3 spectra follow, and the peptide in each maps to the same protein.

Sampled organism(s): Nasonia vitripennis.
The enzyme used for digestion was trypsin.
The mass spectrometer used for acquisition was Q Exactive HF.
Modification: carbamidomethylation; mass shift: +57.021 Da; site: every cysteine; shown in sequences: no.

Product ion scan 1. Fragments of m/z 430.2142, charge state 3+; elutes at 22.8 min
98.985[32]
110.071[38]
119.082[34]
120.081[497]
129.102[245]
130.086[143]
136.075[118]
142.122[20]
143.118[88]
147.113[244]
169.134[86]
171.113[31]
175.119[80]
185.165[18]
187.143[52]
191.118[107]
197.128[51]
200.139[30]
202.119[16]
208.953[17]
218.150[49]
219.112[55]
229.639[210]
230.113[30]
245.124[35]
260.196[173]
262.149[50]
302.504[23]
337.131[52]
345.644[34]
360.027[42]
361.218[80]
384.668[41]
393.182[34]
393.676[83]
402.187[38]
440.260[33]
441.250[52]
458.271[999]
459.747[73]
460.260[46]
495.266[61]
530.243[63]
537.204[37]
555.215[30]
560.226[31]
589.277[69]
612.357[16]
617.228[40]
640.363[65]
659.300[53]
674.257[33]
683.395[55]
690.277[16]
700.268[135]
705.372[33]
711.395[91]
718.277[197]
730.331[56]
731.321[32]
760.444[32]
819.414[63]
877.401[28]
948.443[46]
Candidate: YSHDNTLPVSR (confident)
Annotated peaks: 175.119 [y1], 262.149 [y2], 361.218 [y3], 458.271 [y4], 229.639 [y4^2], 617.228 [b5], 718.277 [b6], 245.124 [y2-17], 440.260 [y4-18], 700.268 [b6-18], 110.071 [immonium H], 136.075 [immonium Y]

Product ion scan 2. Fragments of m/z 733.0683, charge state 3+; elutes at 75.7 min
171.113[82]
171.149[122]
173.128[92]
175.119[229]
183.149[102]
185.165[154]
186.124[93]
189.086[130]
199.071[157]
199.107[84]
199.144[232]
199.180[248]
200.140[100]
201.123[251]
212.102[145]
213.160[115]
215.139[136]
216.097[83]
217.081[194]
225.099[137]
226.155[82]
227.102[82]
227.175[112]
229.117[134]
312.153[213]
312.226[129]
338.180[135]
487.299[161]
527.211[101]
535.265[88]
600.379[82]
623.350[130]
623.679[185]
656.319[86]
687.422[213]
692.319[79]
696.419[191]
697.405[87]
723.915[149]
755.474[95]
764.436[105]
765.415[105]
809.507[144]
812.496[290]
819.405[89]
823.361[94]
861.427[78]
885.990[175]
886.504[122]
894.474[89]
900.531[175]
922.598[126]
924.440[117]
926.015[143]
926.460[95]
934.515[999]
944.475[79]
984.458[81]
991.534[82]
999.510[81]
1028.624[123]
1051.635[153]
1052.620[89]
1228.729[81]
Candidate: DTLPNEADLSIKNVSIGVVGR (confident)
Annotated peaks: 175.119 [y1], 487.299 [y5], 600.379 [y6], 687.422 [y7], 900.531 [y9], 1028.624 [y10], 1228.729 [y12], 764.436 [y15^2], 885.990 [y17^2], 934.515 [y18^2], 623.350 [y18^3], 217.081 [b2], 926.015 [y18-17^2], 199.071 [b2-18], 312.153 [b3-18], 189.086 [a2], 527.211 [int(PNEAD)], 623.679 [y18^3 isotope]

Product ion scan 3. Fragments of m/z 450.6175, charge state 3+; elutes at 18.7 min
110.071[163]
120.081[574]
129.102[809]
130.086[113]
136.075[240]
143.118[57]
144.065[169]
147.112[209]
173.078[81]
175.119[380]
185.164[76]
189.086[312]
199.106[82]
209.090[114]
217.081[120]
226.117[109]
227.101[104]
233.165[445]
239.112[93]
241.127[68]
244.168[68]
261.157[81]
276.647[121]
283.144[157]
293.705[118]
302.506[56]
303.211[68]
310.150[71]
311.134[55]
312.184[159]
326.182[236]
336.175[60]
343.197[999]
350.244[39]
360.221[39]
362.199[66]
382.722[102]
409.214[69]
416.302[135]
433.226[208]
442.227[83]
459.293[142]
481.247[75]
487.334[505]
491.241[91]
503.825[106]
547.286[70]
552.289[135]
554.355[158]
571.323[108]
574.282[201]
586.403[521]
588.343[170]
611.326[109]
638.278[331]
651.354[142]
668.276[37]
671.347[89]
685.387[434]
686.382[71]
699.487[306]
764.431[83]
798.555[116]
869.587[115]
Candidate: NKTHAVIVALKR (confident)
Annotated peaks: 175.119 [y1], 303.211 [y2], 416.302 [y3], 487.334 [y4], 244.168 [y4^2], 586.403 [y5], 293.705 [y5^2], 699.487 [y6], 350.244 [y6^2], 798.555 [y7], 869.587 [y8], 503.825 [y9^2], 554.355 [y10^2], 481.247 [b4], 241.127 [b4^2], 552.289 [b5], 276.647 [b5^2], 651.354 [b6], 326.182 [b6^2], 764.431 [b7], 382.722 [b7^2], 226.117 [b2-17], 310.150 [int(THA)], 409.214 [int(THAV)], 110.071 [immonium H]

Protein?
Proteasome subunit alpha type (100118637, A0A7M7GCB5).

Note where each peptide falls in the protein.
NKTHAVIVALKR (40-51), YSHDNTLPVSR (97-107), DTLPNEADLSIKNVSIGVVGR (197-217).

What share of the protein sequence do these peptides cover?
Residues covered: 44; residues in the protein: 285; coverage: 15%.